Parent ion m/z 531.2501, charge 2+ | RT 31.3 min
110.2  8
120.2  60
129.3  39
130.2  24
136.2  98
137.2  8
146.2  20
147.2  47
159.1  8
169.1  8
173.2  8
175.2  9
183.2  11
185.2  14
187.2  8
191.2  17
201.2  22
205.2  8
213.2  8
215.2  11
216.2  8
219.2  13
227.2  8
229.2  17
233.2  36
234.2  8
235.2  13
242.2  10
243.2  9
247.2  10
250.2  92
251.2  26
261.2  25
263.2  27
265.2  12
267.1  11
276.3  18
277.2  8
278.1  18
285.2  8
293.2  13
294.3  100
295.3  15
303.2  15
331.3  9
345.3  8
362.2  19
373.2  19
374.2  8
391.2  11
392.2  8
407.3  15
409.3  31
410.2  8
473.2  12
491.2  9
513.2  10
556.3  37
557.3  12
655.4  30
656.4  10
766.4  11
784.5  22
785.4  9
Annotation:
mz,ion
147.2,y1 +K
294.3,y2 +F
409.3,y3 +D
556.3,y4 +F
655.4,y5 +V
784.5,y6 +E
278.1,b2 +NY
407.3,b3 +E
129.3,y1-H2O
276.3,y2-H2O
391.2,y3-H2O
766.4,y6-H2O
261.2,b2-NH3
250.2,a2
120.2,imm(F)
136.2,imm(Y)
410.2,y3 iso1
557.3,y4 iso1
656.4,y5 iso1
785.4,y6 iso1
Best hit: NYEVFDFK, probability 0.99
Calculated monoisotopic mass: 1060.4866 Da; Explained intensity: 55%; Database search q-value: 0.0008; Neutral mass: 1060.486 Da; Cleavage: one end was not made by the enzyme; Residues whose order the peaks leave open: N1-Y2

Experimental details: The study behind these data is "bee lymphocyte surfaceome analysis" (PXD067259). Taxon: Apis mellifera. The study maps the cell surface proteome (surfaceome) of honey bee hemocytes to catalogue proteins that mediate immune cell interactions. Hemocytes were shaved with trypsin to release surface peptides, which were analysed by shotgun proteomics alongside transcriptomics. Sample details: material: hemocytes; extract: cell-surface tryptic shaving peptides. The sample was digested using trypsin. Data were collected with HCD fragmentation on Orbitrap Exploris 240. Expect fragment mass errors of up to 0.5 m/z.